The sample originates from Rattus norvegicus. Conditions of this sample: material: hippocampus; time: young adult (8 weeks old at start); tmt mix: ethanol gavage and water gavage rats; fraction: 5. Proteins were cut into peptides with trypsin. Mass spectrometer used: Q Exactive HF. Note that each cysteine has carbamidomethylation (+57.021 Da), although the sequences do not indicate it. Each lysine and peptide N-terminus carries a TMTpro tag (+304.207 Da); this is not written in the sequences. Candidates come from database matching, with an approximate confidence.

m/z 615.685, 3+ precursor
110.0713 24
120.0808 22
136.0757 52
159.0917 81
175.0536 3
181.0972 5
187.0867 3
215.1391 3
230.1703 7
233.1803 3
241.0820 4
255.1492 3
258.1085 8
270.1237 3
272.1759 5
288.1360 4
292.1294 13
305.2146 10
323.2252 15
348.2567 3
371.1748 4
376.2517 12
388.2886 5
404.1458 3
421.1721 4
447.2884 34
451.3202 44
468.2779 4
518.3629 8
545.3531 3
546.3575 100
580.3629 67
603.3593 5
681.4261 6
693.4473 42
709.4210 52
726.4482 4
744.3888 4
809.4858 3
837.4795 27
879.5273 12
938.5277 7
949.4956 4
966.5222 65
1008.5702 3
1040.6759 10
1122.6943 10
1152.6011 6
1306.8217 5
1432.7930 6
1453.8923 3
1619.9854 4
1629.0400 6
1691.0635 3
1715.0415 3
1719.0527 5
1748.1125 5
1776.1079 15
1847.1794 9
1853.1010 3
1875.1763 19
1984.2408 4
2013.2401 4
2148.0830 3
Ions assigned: 451.3202 [y1], 580.3629 [y2], 693.4473 [y3], 879.5273 [y4], 1008.5702 [y5], 376.2517 [b1], 447.2884 [b2], 546.3575 [b3], 709.4210 [b4], 837.4795 [b5], 966.5222 [b6], 1152.6011 [b7], 949.4956 [b6-NH3], 348.2567 [a1], 518.3629 [a3], 681.4261 [a4], 809.4858 [a5], 938.5277 [a6], 258.1085 [internal QE], 292.1294 [internal YQ], 421.1721 [internal YQE], 136.0757 [Y immonium], 159.0917 [W immonium], 305.2146 [cleaved tag]
Putative peptide: AAVYQEWLEK - 99%
Calculated monoisotopic mass: 1844.0329 Da; Share of listed intensity explained: 72%; Residues the ladder does not order: none